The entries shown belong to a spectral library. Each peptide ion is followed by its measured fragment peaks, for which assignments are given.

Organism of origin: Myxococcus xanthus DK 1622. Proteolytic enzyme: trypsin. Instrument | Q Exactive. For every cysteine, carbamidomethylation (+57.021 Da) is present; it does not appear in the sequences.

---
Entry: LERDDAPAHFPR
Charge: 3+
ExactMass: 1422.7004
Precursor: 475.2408
mzs: [110.072, 112.087, 116.071, 120.081, 141.102, 159.076, 169.097, 175.119, 187.072, 215.139, 255.145, 257.139, 272.172, 278.653, 285.134, 314.172, 315.148, 315.203, 336.669, 356.172, 362.698, 398.217, 399.189, 402.212, 419.240, 489.240, 503.242, 514.263, 556.299, 587.242, 627.336, 629.288, 664.357, 672.334, 690.378, 700.326, 724.389, 811.399, 840.420, 868.416]
intensities: [100, 4, 4, 4, 8, 7, 6, 29, 7, 4, 9, 9, 36, 53, 13, 6, 5, 11, 11, 4, 21, 12, 5, 4, 52, 6, 5, 5, 46, 4, 28, 54, 7, 5, 4, 59, 12, 4, 21, 36]
assignment: ["imm H", "imm R-NH3", null, "imm F", "int AP-CO", "int DA-CO", "int AP", "y_1", "int DA", "a_2", "y_2-NH3", "int HF-CO", "y_2", "y_4²⁺", "int HF", "y_5²⁺", "b_5²⁺", null, null, "int AHF", "y_6²⁺", "y_7²⁺", "b_7²⁺", "y_3-NH3", "y_3", null, "b_9²⁺", "b_4", "y_4", null, "y_5", "b_5", null, "a_6", null, "b_6", "y_6", null, "a_8", "b_8"]
Posterior probability: 99%

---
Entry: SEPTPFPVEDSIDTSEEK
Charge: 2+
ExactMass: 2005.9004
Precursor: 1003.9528
mzs: [169.134, 171.113, 181.097, 189.088, 197.129, 199.108, 209.092, 217.082, 217.134, 245.129, 276.155, 278.150, 296.124, 314.132, 326.171, 397.172, 415.182, 415.234, 441.196, 441.250, 443.230, 461.203, 593.281, 641.299, 674.810, 708.307, 748.342, 756.342, 796.869, 847.390, 889.493, 895.919, 908.418, 1023.449, 1152.490, 1202.508, 1251.559, 1348.612, 1495.668, 1592.734]
intensities: [8, 22, 14, 10, 5, 47, 9, 14, 42, 29, 8, 6, 5, 8, 5, 4, 6, 8, 5, 4, 12, 6, 12, 3, 40, 12, 8, 4, 25, 5, 4, 14, 12, 12, 20, 4, 8, 100, 9, 47]
assignment: ["int PV-CO", "int PT-CO", "int PT-H2O", "a_2", "int PV", "int PT", null, "b_2", "int PF-CO", "int PF", "y_2", null, "b_3-H2O", "b_3", "int PVE", "b_4-H2O", "b_4", null, "int PVED", "int PFPV", "int PTPF", null, "y_5", null, "y_12²⁺", "y_6", "y_13²⁺", null, "y_14²⁺", "y_15²⁺", null, "y_16²⁺", "y_8", "y_9", "y_10", null, "y_11", "y_12", "y_13", "y_14"]
Posterior probability: 90%

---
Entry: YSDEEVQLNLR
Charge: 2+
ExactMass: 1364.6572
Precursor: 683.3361
mzs: [101.072, 102.056, 120.081, 129.102, 136.076, 169.097, 175.119, 178.086, 187.144, 199.180, 203.066, 217.081, 223.108, 227.175, 227.641, 241.084, 245.077, 251.102, 259.094, 288.201, 348.118, 357.214, 366.129, 374.120, 402.244, 461.154, 515.329, 626.361, 643.389, 692.334, 742.458, 839.398, 846.429, 871.500, 1000.542, 1024.474, 1115.564, 1139.510, 1202.595, 1203.576]
intensities: [4, 4, 7, 8, 100, 3, 18, 8, 7, 19, 8, 3, 23, 3, 3, 3, 11, 13, 3, 4, 8, 4, 10, 9, 7, 4, 14, 4, 33, 18, 33, 7, 3, 19, 14, 4, 24, 17, 17, 8]
assignment: ["imm Q", "imm E", null, null, "imm Y", null, "y_1", null, null, null, "int SD", "int DE-CO", "a_2", null, null, null, "int DE", "b_2", "int EE", "y_2", "b_3-H2O", null, "b_3", "int DEE", "y_3", "int SDEE", "y_4", "y_5-NH3", "y_5", null, "y_6", null, null, "y_7", "y_8", null, "y_9", null, "y_10", null]
Posterior probability: 99%

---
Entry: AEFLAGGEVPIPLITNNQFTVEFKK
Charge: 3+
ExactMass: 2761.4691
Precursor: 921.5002
mzs: [201.087, 211.144, 233.165, 244.092, 261.160, 303.134, 315.130, 315.166, 324.227, 332.198, 343.161, 348.155, 372.193, 374.171, 386.204, 414.200, 419.193, 421.281, 422.276, 433.245, 440.213, 461.239, 487.255, 504.282, 551.318, 553.297, 605.304, 624.333, 676.338, 831.449, 839.962, 945.028, 994.561, 1116.098, 1254.655, 1355.697, 1468.782, 1678.920, 1889.060, 1891.016]
intensities: [82, 30, 27, 23, 19, 10, 15, 9, 9, 10, 14, 95, 9, 8, 8, 12, 11, 8, 12, 12, 8, 14, 9, 9, 11, 11, 14, 12, 11, 14, 92, 40, 12, 12, 14, 40, 17, 100, 43, 14]
assignment: ["b_2", "int PI", "int FL-CO", "int GGE", "int FL", null, "int AGGE", null, "int IPL", "int FLA", "int GGEV", "b_3", null, null, null, null, null, "int PIPL", "y_3", "a_4", null, "b_4", null, "int VEFK", "y_4", null, null, null, null, "y_14-NH3²⁺", "y_14²⁺", "y_16²⁺", "y_17²⁺", "y_20²⁺", "y_10", "y_11", "y_12", "y_14", "y_16", null]
Posterior probability: 99%

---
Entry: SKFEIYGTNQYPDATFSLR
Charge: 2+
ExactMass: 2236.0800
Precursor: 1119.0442
mzs: [175.119, 198.123, 216.134, 277.118, 345.192, 363.201, 375.237, 390.202, 433.206, 474.233, 492.245, 522.301, 546.294, 577.335, 587.319, 605.330, 623.349, 655.308, 694.388, 709.359, 740.394, 768.392, 825.410, 906.467, 926.458, 1069.530, 1110.043, 1168.564, 1197.587, 1311.632, 1331.621, 1412.683, 1452.692, 1469.702, 1614.740, 1615.729, 1632.766, 1745.846, 1874.891, 2022.949]
intensities: [21, 7, 31, 30, 13, 20, 12, 21, 14, 11, 32, 11, 11, 18, 7, 31, 13, 7, 58, 8, 13, 19, 7, 100, 8, 39, 9, 7, 17, 33, 14, 24, 10, 95, 8, 11, 100, 28, 13, 9]
assignment: ["y_1", "b_2-H2O", "b_2", "int FE", "b_3-H2O", "b_3", "y_3", "int FEI", null, "b_4-H2O", "b_4", "y_4", null, "a_5", "b_5-H2O", "b_5", "y_5", null, "y_6", null, "a_6", "b_6", "b_7", "y_8", "b_8", "y_9", "parent-H2O²⁺", "b_10", "y_10", "y_11", "b_11", "y_12", null, "y_13", "b_14", "y_14-NH3", "y_14", "y_15", "y_16", null]
Posterior probability: 99%